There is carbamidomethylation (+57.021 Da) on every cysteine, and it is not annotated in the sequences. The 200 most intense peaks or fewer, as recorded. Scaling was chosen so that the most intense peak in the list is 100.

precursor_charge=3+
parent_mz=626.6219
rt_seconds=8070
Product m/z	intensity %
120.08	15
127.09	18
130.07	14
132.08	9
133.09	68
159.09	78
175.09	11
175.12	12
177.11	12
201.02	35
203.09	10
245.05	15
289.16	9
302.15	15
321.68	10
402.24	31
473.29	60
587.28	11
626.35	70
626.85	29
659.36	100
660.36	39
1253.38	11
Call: AMVADWSDDDIWALNR
Reliability: strong
Modified residues: none
Chemical formula: C82H120N22O27S
Theoretical neutral mass: 1876.8414 Da
Share of listed intensity explained: 55%
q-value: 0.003
Measured neutral mass: 1876.844 Da
Order not shown by the fragments: A1-M2, A4-I11
Assigned peaks: Imm-W 159.09 | a2 175.09 | y1 175.12 | b2 203.09 | y2 289.16 | b3 302.15 | y5-NH3^2+ 321.68 | y3 402.24 | y4 473.29 | y5 659.36 | y5 M+1 660.36

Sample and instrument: Peptides were produced with trypsin as the protease. The spectra come from Q Exactive HF, and fragmentation was by HCD.